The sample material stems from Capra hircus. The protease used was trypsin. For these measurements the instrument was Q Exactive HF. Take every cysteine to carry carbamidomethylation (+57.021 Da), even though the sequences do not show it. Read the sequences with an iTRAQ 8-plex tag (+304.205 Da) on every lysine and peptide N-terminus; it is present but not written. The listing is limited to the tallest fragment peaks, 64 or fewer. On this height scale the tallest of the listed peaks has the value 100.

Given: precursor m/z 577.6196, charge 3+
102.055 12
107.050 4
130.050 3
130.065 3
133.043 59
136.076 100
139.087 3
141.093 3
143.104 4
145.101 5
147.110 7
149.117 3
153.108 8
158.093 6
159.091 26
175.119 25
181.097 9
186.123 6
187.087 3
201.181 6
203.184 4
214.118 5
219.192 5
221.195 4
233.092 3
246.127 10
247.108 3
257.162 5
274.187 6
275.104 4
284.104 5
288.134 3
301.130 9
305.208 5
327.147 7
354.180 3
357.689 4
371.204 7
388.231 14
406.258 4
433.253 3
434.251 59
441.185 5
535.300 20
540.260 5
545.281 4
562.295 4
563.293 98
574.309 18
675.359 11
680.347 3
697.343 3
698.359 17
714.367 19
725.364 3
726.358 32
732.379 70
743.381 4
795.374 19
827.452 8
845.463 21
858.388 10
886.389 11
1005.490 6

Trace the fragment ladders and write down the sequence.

The precursor at m/z 577.6196, charge 3+, has a neutral mass of 1729.837 Da.

y ladder, read from the C-terminal end, beginning with water plus a proton (19.018):
y1 175.119: +156.101 = R
y2 274.187: +99.068 = V
y3 388.231: +114.044 = N
y4 574.309: +186.078 = W
y5 675.359: +101.050 = T
y6 732.379: +57.020 = G
y7 845.463: +113.084 = L/I
y8 1005.490: +160.027 = C(+57.02)
Subtracting the last y ion from MH+: 725.35 = an unread stretch

Reading the b ions from the N-terminus, with a proton (1.007) as the start:
b1 434.251: +433.244 = E with the terminal +304.21
b2 563.293: +129.042 = E
b3 726.358: +163.065 = Y
b4 886.389: +160.031 = C(+57.02)

The match is the peptide EEYCIGTWNVR. Its calculated mass is 1729.840 Da. The ladders do not distinguish L from I.

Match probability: 99%
What each peak is: immonium E 102.055 | immonium C(cam) 133.043 | immonium Y 136.076 | y1-NH3 158.093 | immonium W 159.091 | y1 175.119 | int(NV-CO) 186.123 | int(NV) 214.118 | y2-NH3 257.162 | y2 274.187 | int(TW) 288.134 | int(WN) 301.130 | y6-H2O 2+ 357.689 | y3-NH3 371.204 | y3 388.231 | a1 406.258 | b1 434.251 | a2 535.300 | b2-H2O 545.281 | b2 563.293 | y4 574.309 | y5 675.359 | a3 698.359 | y6-H2O 714.367 | b3 726.358 | y6 732.379 | y7-H2O 827.452 | y7 845.463 | b4 886.389 | y8 1005.490